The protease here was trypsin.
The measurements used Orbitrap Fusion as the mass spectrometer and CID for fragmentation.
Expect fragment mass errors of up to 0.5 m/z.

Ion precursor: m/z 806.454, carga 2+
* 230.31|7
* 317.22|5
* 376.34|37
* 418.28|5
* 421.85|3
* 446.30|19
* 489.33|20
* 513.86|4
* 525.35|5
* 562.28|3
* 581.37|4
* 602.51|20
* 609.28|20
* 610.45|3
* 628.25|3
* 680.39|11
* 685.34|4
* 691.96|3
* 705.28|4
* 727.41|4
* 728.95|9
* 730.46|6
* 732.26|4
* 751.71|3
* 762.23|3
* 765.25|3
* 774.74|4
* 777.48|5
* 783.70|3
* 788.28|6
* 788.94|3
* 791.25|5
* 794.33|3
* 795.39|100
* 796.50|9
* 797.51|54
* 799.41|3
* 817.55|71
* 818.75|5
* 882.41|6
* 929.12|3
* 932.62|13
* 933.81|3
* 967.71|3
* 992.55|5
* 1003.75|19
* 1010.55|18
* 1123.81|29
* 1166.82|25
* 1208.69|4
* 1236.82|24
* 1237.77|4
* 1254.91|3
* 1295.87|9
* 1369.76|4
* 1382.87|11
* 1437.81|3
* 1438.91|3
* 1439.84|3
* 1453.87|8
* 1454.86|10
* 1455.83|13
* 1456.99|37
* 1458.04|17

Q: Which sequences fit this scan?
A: (tmt)-SEYADSQLLK(tmt)
ID confidence: 99%

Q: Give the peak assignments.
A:
795.39,b5
817.55,y5
797.51,parent-H2O++
376.34,y1
1166.82,y8
1236.82,b9
489.33,y2
609.28,b3
602.51,y3
446.30,b2
1003.75,y7
1010.55,b7
932.62,y6
680.39,b4
796.50,b5 13C
1295.87,y9
730.46,y4
882.41,b6
418.28,a2
992.55,b7-H2O
777.48,b5-H2O
818.75,y5 13C
317.22,b1
1208.69,a9
581.37,a3
1237.77,b9 13C
933.81,y6 13C
610.45,b3 13C

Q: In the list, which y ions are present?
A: y1, y2, y3, y4, y5, y6, y7, y8 and y9.